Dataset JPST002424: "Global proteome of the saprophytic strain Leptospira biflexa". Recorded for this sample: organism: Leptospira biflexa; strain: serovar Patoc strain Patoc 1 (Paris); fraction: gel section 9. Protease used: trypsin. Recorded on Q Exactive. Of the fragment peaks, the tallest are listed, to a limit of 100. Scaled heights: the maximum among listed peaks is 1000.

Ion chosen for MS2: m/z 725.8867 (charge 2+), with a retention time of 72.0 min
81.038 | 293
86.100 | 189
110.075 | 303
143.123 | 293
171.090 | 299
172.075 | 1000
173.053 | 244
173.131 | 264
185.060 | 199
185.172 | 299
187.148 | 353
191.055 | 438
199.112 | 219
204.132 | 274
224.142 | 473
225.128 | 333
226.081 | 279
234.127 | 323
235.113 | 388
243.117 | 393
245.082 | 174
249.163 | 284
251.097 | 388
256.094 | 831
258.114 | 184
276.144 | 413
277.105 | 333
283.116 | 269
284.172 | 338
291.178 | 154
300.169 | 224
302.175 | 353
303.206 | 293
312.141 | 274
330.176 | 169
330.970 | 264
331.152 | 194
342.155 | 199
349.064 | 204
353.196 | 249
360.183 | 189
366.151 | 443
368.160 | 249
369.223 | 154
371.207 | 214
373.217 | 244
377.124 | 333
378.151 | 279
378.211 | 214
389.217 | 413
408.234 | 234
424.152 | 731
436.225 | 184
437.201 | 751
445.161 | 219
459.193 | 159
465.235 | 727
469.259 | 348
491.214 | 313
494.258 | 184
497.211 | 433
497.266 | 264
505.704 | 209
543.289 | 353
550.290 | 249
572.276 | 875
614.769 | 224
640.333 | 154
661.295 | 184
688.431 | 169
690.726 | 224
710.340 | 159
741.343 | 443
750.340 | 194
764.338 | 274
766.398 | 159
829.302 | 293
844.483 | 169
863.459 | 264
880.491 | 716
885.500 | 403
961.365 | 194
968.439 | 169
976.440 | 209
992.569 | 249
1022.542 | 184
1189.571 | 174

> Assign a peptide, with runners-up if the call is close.
GNASEILSTLSSSGK
Estimated confidence: 99%

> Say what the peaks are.
204.132 is y2, 291.178 is y3, 378.211 is y4, 465.235 is y5, 766.398 is y8, 992.569 is y10, 640.333 is y13++, 172.075 is b2, 243.117 is b3, 459.193 is b5, 572.276 is b6, 360.183 is y4-H2O, 226.081 is b3-NH3, 312.141 is b4-H2O, 86.100 is imm(L/I)

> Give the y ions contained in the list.
y2, y3, y4, y5, y8, y10 and y13.

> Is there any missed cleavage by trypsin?
Count: 0.

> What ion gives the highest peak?
The annotation at m/z 172.075 is b2, which stands for the first 2 residues (GN), charge 1+.